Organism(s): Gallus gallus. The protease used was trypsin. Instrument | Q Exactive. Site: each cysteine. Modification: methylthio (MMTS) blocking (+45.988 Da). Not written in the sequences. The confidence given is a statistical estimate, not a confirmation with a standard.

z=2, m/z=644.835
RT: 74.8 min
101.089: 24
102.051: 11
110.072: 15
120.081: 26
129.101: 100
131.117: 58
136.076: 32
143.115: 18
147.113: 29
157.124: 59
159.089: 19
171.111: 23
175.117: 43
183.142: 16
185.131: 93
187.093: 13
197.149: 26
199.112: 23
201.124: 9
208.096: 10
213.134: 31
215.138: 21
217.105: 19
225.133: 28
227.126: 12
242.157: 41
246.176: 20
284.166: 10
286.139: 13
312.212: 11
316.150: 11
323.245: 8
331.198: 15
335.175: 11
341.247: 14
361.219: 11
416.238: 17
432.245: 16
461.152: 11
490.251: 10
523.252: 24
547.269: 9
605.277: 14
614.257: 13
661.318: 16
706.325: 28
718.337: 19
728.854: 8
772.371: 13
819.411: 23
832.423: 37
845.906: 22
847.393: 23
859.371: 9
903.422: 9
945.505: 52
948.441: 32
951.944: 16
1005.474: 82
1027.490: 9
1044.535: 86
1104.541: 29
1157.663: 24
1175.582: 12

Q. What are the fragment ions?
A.
129.101: y1-H2O
147.113: y1
185.131: b2
286.139: internal VGE
461.152: internal TDED
490.251: y4
605.277: y5
706.325: y6
819.411: y7
1005.474: y9
1104.541: y10
1175.582: y11

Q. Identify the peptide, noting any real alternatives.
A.
* LAVGELTDEDVK, near certain
Probably co-isolated: LQPTWNDLGDK/2 at m/z 643.82, with y4 432.245, y5 547.269, y6 661.318, y7 847.393, y8 948.441